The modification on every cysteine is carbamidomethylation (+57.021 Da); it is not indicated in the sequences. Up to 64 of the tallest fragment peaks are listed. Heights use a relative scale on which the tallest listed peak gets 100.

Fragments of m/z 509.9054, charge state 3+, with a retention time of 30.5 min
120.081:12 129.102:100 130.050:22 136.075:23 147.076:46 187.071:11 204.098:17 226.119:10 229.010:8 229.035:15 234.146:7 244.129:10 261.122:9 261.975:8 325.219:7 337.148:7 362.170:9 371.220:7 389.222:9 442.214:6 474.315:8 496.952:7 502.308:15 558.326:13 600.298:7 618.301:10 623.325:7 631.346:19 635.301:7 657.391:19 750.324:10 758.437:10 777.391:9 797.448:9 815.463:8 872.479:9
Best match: KLM(ox)IEM(ox)DGTENKS, probability 0.90
Molecular formula: C61H106N16O25S2
Share of listed intensity explained: 15%
Backbone bonds with an ion: 6 of 12
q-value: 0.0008
From protein: Alpha-enolase (ENO1, P06733)
Species: Homo sapiens
Fragment ions:
- y2+, 234.15
- y6+, 635.30
- y7+, 750.32
- b3+, 389.22
- b4+, 502.31
- b5+, 631.35
- a4+, 474.32
Apparently also in the isolation window: KGLSATVTGGQ [z=2] - y1+ 147.08, y2+ 204.10, y3+ 261.12, y4+ 362.17, b6+ 558.33, b7+ 657.39, b8+ 758.44, b9+ 815.46

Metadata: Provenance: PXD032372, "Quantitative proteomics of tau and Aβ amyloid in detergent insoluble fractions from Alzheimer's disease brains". Taxon: Homo sapiens. Sample details: material: frontal cortex; clinical group: Alzheimer's disease. Cleaved with Lys-N. How were the spectra acquired? On Orbitrap Eclipse, using HCD.